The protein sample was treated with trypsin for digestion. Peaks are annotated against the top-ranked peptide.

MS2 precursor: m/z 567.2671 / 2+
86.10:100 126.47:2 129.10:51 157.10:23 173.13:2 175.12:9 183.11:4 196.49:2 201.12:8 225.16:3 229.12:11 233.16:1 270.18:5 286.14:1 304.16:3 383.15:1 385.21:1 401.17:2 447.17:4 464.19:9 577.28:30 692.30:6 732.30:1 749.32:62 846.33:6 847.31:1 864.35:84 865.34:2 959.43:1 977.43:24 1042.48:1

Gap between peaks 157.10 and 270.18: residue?
Subtraction gives 113.08, which matches the residue mass of leucine or isoleucine (L/I) (113.08).

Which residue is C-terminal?
Arginine (R).

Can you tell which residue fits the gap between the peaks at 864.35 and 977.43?
The spacing comes out at 113.08. That corresponds to leucine or isoleucine (L/I), residue mass 113.08.

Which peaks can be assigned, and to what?
imm. L/I (86.10); a(2) (129.10); b(2) (157.10); y(1) (175.12); internal ID-CO (201.12); internal ID (229.12); b(3) (270.18); internal IDG (286.14); y(2) (304.16); b(4) (385.21); internal IDGD (401.17); y(3)-NH3 (447.17); y(3) (464.19); y(4) (577.28); y(5) (692.30); y(6)-NH3 (732.30); y(6) (749.32); y(7)-H2O (846.33); y(7) (864.35); y(8) (977.43)

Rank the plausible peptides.
GVIDGDLC(cam)ER [secure, 99%]

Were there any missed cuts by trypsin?
Missed cleavages: none.

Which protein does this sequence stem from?
Pre-mRNA-splicing factor RSE1 (SMACR_08834, A0A8S8Z9V9), residues 1164 to 1173.

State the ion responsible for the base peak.
Peak m/z 86.10 -> imm. L/I: the immonium ion of leucine or isoleucine.